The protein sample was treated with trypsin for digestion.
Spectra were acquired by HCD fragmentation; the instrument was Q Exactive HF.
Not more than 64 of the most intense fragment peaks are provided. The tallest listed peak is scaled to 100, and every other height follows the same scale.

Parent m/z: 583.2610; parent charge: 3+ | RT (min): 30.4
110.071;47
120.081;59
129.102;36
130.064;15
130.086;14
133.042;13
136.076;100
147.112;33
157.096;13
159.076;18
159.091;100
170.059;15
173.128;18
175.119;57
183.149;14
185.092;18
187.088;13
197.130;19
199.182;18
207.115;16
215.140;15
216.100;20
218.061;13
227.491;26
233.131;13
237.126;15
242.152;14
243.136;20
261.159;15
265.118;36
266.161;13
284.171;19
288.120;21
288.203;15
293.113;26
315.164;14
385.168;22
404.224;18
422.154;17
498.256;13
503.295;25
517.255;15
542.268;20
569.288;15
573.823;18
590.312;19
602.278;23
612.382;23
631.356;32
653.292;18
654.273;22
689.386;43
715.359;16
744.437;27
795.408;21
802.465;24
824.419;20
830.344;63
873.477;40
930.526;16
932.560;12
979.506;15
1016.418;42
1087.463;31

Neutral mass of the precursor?
Take the m/z, subtract 1.00728, multiply what remains by 3, and you get 1746.761 Da.

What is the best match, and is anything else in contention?
1) YPSAELAWC[Carbamidomethyl]QEEHK (0.99)

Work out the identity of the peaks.
147.112  y(1)
284.171  y(2)
207.115  y(3)(2+)
830.344  y(6)
1016.418  y(7)
1087.463  y(8)
129.102  y(1)-H2O
130.086  y(1)-NH3
266.161  y(2)-H2O
653.292  y(5)-NH3
233.131  a(2)
288.120  internal SAE
385.168  internal PSAE
498.256  internal PSAEL
569.288  internal PSAELA
110.071  immonium H
133.042  immonium C(cam)
136.076  immonium Y
159.091  immonium W
Looks chimeric with: YEELQVTAGR (2+, m/z 583.30): y(1) 175.119, b(2) 293.113, y(4) 404.224, b(3) 422.154, y(5) 503.295, y(7) 744.437, y(8) 873.477